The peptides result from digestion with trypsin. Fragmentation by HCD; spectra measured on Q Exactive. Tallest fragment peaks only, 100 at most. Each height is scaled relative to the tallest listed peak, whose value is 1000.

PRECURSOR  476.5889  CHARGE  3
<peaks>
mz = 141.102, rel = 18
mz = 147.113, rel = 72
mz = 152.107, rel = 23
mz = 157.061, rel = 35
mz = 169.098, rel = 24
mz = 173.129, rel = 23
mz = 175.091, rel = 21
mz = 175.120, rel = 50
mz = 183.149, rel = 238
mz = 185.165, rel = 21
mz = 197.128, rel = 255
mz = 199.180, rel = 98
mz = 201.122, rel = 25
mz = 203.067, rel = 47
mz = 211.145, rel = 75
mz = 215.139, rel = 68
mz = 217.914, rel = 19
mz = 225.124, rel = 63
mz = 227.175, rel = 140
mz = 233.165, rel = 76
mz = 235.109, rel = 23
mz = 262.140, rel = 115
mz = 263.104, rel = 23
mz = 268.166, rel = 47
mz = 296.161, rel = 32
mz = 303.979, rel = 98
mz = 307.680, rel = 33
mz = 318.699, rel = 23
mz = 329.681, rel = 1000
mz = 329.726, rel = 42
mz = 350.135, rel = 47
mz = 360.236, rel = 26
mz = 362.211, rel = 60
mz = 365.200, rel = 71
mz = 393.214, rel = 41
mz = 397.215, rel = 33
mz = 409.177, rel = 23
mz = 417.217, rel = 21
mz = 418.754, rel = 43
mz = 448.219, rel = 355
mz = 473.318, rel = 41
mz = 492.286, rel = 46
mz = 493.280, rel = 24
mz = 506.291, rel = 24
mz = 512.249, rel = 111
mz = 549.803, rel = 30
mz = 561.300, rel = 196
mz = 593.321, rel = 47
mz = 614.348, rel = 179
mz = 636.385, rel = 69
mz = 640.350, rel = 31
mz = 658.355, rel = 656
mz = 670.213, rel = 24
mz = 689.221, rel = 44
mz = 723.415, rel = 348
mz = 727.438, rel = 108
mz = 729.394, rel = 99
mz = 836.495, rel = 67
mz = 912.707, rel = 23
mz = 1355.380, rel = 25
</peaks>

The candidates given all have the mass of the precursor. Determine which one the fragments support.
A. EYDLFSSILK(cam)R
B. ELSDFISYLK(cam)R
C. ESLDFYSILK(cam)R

Answer: B
Counting the matched b and y ions gives 3 for A, 12 for B and 7 for C.

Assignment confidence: probable
Fragment ions: 175.120: y1+, 215.139: a2+, 225.124: b2-H2O+, 318.699: y4++, 360.236: y2+, 362.211: y5++, 418.754: y6++, 473.318: y3+, 492.286: y7++, 549.803: y8++, 593.321: y9++, 636.385: y4+, 723.415: y5+, 836.495: y6+